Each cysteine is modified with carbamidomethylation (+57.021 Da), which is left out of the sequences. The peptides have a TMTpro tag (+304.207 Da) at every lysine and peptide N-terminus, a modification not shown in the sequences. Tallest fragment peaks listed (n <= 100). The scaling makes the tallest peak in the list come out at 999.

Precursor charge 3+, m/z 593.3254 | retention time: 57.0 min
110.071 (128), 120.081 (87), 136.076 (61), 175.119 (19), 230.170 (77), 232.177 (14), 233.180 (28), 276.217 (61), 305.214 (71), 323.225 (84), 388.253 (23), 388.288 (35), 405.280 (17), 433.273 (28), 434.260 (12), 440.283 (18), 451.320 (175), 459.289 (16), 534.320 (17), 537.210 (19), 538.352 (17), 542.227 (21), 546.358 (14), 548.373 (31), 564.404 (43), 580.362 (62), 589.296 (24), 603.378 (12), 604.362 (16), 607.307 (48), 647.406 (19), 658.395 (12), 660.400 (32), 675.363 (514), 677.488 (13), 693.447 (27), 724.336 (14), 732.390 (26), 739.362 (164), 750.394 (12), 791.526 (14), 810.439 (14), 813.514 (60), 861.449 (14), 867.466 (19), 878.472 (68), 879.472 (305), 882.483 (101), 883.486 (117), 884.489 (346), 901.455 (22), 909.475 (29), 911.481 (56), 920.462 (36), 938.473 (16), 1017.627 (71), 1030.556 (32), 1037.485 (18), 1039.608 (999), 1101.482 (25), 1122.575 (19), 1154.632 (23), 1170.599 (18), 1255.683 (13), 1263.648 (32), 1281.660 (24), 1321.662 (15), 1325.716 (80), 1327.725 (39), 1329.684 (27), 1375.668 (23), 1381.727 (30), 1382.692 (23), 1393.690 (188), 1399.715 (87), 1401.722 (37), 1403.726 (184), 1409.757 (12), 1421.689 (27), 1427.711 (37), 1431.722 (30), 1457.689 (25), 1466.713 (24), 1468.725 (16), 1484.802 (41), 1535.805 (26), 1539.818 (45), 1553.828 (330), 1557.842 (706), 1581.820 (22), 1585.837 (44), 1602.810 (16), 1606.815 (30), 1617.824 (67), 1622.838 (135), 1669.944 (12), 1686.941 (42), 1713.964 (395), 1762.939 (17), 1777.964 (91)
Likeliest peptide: M(+15.99)ATDPENIIK and a sodium ion in place of a proton (+21.982 Da), position not fixed by the fragments - 0.90
From protein: Synaptophysin (Syp, P07825)
Protein's organism: Rattus norvegicus
Explained peaks: 305.214: tag ion, 451.320: y1, 459.289: b2-CH4SO, 564.404: y2, 675.363: b4-CH4SO, 677.488: y3, 739.362: b4, 791.526: y4, 1037.485: b7-CH4SO, 1039.608: y6, 1101.482: b7, 1154.632: y7, 1255.683: y8, 1263.648: b9-CH4SO, 1777.964: prec

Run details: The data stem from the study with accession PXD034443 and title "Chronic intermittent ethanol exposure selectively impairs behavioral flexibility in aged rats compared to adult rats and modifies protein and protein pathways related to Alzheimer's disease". Sample: Rattus norvegicus. Sample conditions: material: hippocampus; time: young adult (8 weeks old at start); tmt mix: ethanol gavage and water gavage rats; fraction: 24. Proteolysis was carried out with trypsin. MS/MS acquired on Q Exactive HF.